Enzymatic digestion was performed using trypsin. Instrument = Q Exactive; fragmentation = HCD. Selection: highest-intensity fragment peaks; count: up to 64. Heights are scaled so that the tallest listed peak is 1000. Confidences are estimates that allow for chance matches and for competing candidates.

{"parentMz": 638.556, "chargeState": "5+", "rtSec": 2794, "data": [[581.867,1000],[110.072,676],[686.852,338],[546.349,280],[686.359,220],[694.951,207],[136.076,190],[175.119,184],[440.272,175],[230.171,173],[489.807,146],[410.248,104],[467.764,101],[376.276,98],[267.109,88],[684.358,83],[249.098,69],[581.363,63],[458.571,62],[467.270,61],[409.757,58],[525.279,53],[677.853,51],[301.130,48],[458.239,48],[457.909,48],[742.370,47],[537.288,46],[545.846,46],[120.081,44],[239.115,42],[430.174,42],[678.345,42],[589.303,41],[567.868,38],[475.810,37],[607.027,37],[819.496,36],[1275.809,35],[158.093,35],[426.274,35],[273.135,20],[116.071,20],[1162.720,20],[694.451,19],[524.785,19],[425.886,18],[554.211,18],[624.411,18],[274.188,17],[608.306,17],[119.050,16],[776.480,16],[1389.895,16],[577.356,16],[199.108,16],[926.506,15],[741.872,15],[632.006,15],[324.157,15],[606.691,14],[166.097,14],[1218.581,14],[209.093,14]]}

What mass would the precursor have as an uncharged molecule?
Take the m/z, subtract 1.00728, multiply what remains by 5, and you get 3187.744 Da.

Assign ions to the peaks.
y1 = 175.119, y5^2 = 409.757, y6^2 = 467.270, y7^2 = 524.785, y8^2 = 589.303, y10^2 = 686.359, y10^3 = 457.909, b3^2 = 440.272, b4^2 = 489.807, b5^2 = 546.349, b6 = 1162.720, b6^2 = 581.867, b7 = 1275.809, b8^2 = 694.951, b9^2 = 776.480, b11^3 = 606.691, y1-NH3 = 158.093, y11-H2O^2 = 741.872, y11-NH3^2 = 742.370, internal HE-CO = 239.115, internal HE-H2O = 249.098, internal HE = 267.109, internal YH-CO = 273.135, internal YH = 301.130, internal EPP = 324.157, internal YHE = 430.174, internal PPEDD = 554.211, Imm-H = 110.072, Imm-Y = 136.076, intact tag = 230.171, y10^3+i = 458.239, y10^3+2i = 458.571

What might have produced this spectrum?
(+229.16)-K(+229.16)YEVLALLYHEPPEDDK(+229.16)ASQR, probability 99%

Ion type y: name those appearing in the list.
y1, y5, y6, y7, y8 and y10.

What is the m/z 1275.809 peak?
The ion observed at m/z 1275.809 is b7. It represents the first 7 residues (KYEVLAL), charge 1+.

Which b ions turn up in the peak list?
b3, b4, b5, b6, b7, b8, b9 and b11.